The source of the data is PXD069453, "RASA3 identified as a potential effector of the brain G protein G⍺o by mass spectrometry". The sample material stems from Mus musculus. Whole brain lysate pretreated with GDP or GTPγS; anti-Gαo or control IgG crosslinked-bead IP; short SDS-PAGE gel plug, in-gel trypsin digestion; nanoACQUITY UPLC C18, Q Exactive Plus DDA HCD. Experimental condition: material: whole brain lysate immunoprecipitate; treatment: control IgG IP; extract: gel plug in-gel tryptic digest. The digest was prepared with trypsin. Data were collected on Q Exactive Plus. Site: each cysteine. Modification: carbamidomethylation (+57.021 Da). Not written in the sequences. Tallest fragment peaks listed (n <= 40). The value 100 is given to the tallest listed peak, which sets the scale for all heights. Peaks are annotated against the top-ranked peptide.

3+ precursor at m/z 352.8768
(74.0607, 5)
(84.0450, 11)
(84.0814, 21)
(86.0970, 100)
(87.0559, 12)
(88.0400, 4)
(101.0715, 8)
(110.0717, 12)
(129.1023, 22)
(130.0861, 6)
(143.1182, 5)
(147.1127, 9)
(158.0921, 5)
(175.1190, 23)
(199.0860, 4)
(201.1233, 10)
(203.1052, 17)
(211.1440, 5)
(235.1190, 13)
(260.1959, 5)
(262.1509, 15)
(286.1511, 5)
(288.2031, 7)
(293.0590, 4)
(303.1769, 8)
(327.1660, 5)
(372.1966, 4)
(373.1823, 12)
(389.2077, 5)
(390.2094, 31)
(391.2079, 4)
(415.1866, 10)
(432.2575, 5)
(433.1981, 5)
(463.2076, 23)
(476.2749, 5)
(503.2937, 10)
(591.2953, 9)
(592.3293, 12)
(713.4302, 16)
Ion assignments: y1 +R at 175.12; y2 +S at 262.15; y3 +Q at 390.21; y4 +L at 503.29; y6 +PL at 713.43; y1-NH3 at 158.09; y3-H2O at 372.20; y3-NH3 at 373.18; b3-NH3 at 327.17; a1 at 87.06; int. PL at 211.14; T immonium at 74.06; Q-NH3 immonium at 84.05; K-NH3 immonium at 84.08; L/I immonium at 86.10; Q immonium at 101.07
Interpretation: NTKPLLQSR (very high)
PTMs: none | Precursor mass error: -0.2 ppm | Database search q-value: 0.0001 | Measured neutral mass: 1055.609 Da